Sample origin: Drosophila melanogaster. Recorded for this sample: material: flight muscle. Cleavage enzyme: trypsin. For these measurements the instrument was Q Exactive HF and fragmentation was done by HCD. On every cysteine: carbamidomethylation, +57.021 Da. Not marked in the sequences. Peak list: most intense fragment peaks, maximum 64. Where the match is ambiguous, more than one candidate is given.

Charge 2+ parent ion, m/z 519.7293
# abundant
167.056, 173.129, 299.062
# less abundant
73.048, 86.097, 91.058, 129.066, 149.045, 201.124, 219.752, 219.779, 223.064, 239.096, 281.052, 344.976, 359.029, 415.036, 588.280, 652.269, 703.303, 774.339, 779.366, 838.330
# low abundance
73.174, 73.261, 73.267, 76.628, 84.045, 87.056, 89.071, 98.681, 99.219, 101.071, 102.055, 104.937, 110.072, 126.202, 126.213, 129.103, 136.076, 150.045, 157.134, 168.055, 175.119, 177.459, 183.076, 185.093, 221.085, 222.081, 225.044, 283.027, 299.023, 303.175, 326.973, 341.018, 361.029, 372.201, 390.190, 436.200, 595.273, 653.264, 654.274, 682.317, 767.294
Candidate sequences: {"SLADSENM[+15.9949]R": "very high, 99%"}
Elemental formula: C39H67N13O18S
Monoisotopic mass: 1037.4448 Da
Mass error: -0.7 ppm
Matched intensity: 29%
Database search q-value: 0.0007
Precursor neutral mass: 1037.444 Da
Assignments:
ion	m/z
E-H2O immonium	84.045
L/I immonium	86.097
N immonium	87.056
E immonium	102.055
a2+	173.129
y1+	175.119
b2+	201.124
y3-CH4SO+	372.201
y3+	436.200
y5+	652.269
y6-CH4SO+	703.303
y6+	767.294
y7-CH4SO+	774.339
y7+	838.330